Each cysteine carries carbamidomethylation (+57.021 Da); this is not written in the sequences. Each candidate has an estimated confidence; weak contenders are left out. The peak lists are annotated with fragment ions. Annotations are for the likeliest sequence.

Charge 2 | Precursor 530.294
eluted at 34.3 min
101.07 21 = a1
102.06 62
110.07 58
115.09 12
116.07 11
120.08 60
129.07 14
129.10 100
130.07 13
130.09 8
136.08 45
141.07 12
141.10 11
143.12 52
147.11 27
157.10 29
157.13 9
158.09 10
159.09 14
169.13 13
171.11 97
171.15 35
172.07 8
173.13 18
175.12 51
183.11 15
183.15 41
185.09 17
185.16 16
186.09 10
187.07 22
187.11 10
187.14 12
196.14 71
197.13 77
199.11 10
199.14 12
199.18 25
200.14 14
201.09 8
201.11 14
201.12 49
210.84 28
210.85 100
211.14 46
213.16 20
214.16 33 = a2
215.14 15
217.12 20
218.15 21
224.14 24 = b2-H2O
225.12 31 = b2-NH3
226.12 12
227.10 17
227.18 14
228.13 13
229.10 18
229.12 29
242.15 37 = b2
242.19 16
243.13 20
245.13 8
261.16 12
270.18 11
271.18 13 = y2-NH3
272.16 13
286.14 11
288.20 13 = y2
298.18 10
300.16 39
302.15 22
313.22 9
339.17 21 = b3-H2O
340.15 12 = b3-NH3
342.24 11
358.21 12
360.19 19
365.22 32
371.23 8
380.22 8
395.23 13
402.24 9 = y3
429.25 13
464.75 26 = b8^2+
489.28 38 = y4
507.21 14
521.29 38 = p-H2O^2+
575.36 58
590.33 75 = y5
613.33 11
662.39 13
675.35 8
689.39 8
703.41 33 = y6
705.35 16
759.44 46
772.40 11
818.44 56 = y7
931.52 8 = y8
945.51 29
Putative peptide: QLDLTSNRL
How sure: high, 99%
Mods: none | Calculated monoisotopic mass: 1058.5720 Da | Matched intensity: 19% | Measured neutral mass: 1058.573 Da

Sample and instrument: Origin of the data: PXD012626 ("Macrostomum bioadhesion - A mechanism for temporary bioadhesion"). Species of origin: Macrostomum lignano. Sample details: strain: DV1. The protease used was trypsin. Instrument used: Q Exactive. Fragmentation used: HCD.